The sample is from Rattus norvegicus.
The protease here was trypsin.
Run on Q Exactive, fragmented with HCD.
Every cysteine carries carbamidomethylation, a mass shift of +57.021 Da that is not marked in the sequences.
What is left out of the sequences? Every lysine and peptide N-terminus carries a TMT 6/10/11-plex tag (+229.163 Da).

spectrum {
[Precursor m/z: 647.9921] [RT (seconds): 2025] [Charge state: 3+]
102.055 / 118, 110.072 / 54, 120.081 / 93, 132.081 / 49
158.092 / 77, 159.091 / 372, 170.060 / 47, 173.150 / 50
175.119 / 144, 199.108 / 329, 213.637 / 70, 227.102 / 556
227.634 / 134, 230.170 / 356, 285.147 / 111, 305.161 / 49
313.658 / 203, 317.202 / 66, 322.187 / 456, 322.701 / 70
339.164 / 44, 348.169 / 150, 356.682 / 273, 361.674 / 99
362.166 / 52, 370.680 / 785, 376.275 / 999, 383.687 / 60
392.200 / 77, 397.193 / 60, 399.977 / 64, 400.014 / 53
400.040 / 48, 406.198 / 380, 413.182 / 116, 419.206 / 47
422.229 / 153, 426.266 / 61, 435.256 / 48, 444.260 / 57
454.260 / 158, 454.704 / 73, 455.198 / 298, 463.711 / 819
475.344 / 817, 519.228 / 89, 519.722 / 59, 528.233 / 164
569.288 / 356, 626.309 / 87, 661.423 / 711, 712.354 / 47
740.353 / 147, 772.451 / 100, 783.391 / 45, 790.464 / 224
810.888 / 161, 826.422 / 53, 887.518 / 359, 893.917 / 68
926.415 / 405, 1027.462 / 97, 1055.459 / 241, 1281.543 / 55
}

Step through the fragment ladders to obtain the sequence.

The precursor's neutral mass is 1940.954 Da, given m/z 647.9921 and charge 3+.

Here is the y series, read from the C-terminus and starting from water plus a proton (19.018):
y1 376.275: +357.257 = K(+229.16)
y2 475.344: +99.069 = V
y3 661.423: +186.079 = W
y4 790.464: +129.041 = E
y5 887.518: +97.054 = P
Mass difference, last y ion to MH+: 1054.44 = an unread stretch

From a start of one proton (1.007), the b ions read from the N-terminal end:
b1 317.202: +316.195 = S with the terminal +229.16
b2 454.260: +137.058 = H
b3 569.288: +115.028 = D
b4 626.309: +57.021 = G
b5 740.353: +114.044 = N
b? 926.415: +186.062 = a gap that fits W, or A + D, or E + G (order open)
b? 1055.459: +129.044 = E
b? 1281.543: +226.084 = a gap that fits E + P (order open)
The gap from the last b ion to the whole peptide (MH+, less water) is 642.41, which corresponds to an unread stretch

Together the steps give SHDGN<gap 186.062>EPEWVK, with each open stretch written as its mass.

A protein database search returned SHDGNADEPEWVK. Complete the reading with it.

186.062 Da is AD, whose residues add up to 186.064.
Total: 1940.963 Da calculated, 1940.954 Da from the precursor.

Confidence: 0.99
Peaks accounted for: 376.28 -> y1; 463.71 -> b7++; 475.34 -> y2; 370.68 -> b5++; 661.42 -> y3; 227.10 -> internal EP; 926.42 -> b7; 406.20 -> b6++; 159.09 -> imm(W); 887.52 -> y5; 230.17 -> whole tag; 569.29 -> b3; 199.11 -> internal EP-CO; 455.20 -> b7-NH3++; 1055.46 -> b8; 790.46 -> y4; 313.66 -> b4++; 528.23 -> b8++; 454.26 -> b2; 740.35 -> b5; 227.63 -> b2++; 102.06 -> imm(E); 413.18 -> internal PEW; 285.15 -> b3++; 772.45 -> y4-H2O; 361.67 -> b5-H2O++; 1027.46 -> a8; 519.23 -> b8-H2O++; 626.31 -> b4; 454.70 -> b7-H2O++; 322.70 -> y3-NH3++; 317.20 -> b1; 426.27 -> a2; 397.19 -> b6-H2O++; 519.72 -> b8-NH3++; 444.26 -> y5++; 1281.54 -> b10; 110.07 -> imm(H); 362.17 -> b5-NH3++; 435.26 -> y5-H2O++; 712.35 -> a5